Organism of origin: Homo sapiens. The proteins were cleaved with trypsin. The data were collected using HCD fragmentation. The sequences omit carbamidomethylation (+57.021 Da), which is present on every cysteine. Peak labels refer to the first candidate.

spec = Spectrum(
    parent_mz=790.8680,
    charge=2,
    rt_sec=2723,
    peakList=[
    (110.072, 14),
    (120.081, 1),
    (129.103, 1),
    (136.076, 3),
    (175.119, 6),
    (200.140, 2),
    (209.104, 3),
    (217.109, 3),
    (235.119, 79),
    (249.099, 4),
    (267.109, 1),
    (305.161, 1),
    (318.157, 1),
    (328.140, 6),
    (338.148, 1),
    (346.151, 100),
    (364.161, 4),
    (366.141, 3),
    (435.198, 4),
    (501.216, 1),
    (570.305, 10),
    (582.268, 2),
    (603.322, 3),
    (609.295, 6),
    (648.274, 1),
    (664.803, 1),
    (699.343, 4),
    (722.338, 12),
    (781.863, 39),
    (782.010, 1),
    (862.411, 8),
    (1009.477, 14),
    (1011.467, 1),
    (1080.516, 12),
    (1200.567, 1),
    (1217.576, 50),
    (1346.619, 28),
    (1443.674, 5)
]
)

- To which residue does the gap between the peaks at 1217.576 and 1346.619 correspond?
  The match is glutamate (E): gap 129.043, residue mass 129.043.

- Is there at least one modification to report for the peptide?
  Modifications to report: none.

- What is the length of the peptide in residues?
  It contains 12 residues.

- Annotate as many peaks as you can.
  175.119: y1 +R; 570.305: y4 +FTF; 699.343: y5 +E; 862.411: y6 +Y; 1009.477: y7 +F; 1080.516: y8 +A; 1217.576: y9 +H; 609.295: y9 2+; 1346.619: y10 +E; 1443.674: y11 +P; 722.338: y11 2+; 235.119: b2 +HP; 364.161: b3 +E; 501.216: b4 +H; 305.161: y2-NH3; 664.803: y10-H2O 2+; 217.109: b2-H2O; 346.151: b3-H2O; 781.863: precursor-H2O 2+; 209.104: internal-HA; 249.099: internal-EH-H2O; 267.109: internal-EH; 338.148: internal-EHA; 435.198: internal-PEHA; 582.268: internal-PEHAF; 110.072: imm H; 120.081: imm F; 136.076: imm Y

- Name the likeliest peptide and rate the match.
  * HPEHAFYEFTFR 99%

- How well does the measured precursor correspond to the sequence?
  Error in ppm: +0.4 (calculated m/z 790.8677).

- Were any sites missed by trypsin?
  It has none.